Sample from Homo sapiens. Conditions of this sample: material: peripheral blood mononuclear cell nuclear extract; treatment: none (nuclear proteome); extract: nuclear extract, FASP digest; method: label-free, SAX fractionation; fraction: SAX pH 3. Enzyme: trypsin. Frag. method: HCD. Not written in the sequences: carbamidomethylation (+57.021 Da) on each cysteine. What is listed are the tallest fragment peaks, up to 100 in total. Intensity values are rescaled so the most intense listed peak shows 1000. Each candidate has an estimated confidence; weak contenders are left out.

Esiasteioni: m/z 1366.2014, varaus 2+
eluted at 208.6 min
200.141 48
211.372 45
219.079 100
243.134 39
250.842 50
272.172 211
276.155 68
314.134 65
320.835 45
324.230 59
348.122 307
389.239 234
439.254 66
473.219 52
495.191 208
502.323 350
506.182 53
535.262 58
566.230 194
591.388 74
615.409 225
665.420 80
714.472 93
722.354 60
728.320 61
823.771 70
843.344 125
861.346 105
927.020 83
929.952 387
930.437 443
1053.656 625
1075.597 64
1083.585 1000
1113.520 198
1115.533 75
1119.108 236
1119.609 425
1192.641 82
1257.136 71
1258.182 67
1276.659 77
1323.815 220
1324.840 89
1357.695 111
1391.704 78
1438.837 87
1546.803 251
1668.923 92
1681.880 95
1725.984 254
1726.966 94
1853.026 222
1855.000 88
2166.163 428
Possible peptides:
1. SMEFAPSEGAGTQDAAKPLEVLLLEK 0.99
Theoretical neutral mass: 2730.3786 Da
Precursor error: +3.5 ppm
Matched intensity: 64%
Taxon: Homo sapiens
Order not fixed by the main ion series: S1-M2, P6-E8, G9-Q13, A15-K17, P18-E20, E25-K26
Ions assigned:
200.141 int. AK
219.079 b2
243.134 int. LE
276.155 y2
314.134 int. PSE
348.122 b3
389.239 y3
439.254 int. PLEV
495.191 b4
502.323 y4
566.230 b5
615.409 y5
665.420 int. PLEVLL
714.472 y6
861.346 b8-H2O
927.020 y18^2
1053.656 y9
1083.585 y21^2
1115.533 b22^2
1119.108 y22^2
1119.609 y22^2 iso1
1192.641 y23^2
1257.136 y24^2
1323.815 y12
1357.695 precursor-NH3^2
1438.837 y13
1853.026 y18
2166.163 y21